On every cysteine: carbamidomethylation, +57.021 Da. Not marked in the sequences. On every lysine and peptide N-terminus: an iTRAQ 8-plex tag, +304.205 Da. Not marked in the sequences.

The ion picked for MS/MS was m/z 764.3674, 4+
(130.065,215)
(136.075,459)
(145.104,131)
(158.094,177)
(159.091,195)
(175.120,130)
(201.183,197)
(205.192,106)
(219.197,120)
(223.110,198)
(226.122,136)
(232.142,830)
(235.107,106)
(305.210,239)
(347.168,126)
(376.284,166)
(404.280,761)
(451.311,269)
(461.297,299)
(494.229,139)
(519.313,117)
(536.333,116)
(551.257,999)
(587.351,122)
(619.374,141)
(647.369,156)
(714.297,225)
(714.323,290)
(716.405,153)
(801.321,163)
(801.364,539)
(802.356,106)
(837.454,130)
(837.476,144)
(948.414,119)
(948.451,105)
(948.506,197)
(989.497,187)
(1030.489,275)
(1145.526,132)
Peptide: VGWSVDFSRPQLGEDEFSYGFDGR (0.99)
Precursor mass error: -1.9 ppm; Matched intensity: 65%; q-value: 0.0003; Organism: Felis catus; Measured neutral mass: 3053.440 Da
Peak annotations: [(551.257, "y5+"), (232.142, "y2+"), (404.280, "b1+"), (801.364, "y7+"), (136.075, "imm(Y)"), (461.297, "b2+"), (714.323, "y6+"), (305.210, "intact tag"), (948.506, "b6+"), (159.091, "imm(W)"), (989.497, "b15++"), (158.094, "y1-NH3+"), (376.284, "a1+"), (716.405, "b4-H2O+"), (494.229, "y4+"), (175.120, "y1+"), (347.168, "y3+"), (948.414, "y8+"), (235.107, "internal FS")]

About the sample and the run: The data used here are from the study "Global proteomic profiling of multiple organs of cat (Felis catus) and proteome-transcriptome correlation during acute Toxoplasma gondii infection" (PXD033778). The sample was prepared from Felis catus. Sample conditions: time: 7 days post-infection. Proteolysis: trypsin. Instrument used: TripleTOF 5600.